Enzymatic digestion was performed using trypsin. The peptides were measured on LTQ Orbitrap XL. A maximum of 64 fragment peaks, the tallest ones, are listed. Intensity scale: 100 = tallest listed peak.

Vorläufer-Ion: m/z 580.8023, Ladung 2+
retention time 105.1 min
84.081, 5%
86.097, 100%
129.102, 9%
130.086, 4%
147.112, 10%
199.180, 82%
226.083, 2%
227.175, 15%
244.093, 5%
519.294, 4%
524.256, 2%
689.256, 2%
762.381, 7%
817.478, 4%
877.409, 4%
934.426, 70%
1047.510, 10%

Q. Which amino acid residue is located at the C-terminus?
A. Lysine, symbol K.

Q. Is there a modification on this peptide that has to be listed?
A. Yes. Modification entry: carbamidomethylation on C7.

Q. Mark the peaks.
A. Imm-L/I 86.097, a2 199.180, y8 934.426, b2 227.175, y1 147.112, y9 1047.510, y1-H2O 129.102, y6 762.381, NE internal 244.093, Imm-K-NH3 84.081, y1-NH3 130.086, y4 519.294, y7 877.409, y9++ 524.256, NE-H2O internal 226.083

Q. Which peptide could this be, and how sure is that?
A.
#1 LLGDNEC[Carbamidomethyl]LVK: 0.99

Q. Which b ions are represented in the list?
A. b2.

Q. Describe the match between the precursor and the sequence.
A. By calculation the m/z is 580.8026, which means an error of -0.6 ppm.

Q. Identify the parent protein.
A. Phosphoribosylaminoimidazole-succinocarboxamide synthase (purC, Q88NG9), residues 73 to 82.

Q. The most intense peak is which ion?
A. It is Imm-L/I at m/z 86.097: the immonium ion of leucine or isoleucine.